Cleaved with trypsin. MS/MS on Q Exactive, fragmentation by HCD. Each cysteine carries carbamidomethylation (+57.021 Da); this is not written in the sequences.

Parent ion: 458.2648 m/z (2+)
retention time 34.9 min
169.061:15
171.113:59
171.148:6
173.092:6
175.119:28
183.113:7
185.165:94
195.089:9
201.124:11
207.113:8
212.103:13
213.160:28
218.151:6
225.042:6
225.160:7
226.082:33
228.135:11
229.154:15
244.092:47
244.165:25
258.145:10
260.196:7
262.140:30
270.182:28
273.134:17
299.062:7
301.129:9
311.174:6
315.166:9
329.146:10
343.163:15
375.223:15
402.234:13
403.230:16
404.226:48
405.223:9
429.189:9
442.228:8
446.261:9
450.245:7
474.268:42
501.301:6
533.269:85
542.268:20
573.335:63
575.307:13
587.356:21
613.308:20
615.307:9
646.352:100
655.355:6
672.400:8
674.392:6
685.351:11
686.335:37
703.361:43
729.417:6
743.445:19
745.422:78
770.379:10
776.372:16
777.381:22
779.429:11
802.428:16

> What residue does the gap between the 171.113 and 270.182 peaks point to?
The spacing of 99.069 matches valine (V), whose residue mass is 99.068.

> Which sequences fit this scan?
AVVLEGTAR, secure

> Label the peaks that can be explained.
b2 (171.113) | y1 (175.119) | b3 (270.182) | y6-NH3²⁺ (315.166) | y4 (404.226) | y5 (533.269) | y6 (646.352) | y7 (745.422)
Likely interfering peptide: HGAYLLDK, 2+, precursor 458.75. Ions: b2 (195.089) | y2 (262.140) | y3 (375.223) | b4 (429.189) | b6 (655.355) | b7 (770.379) | y7 (779.429)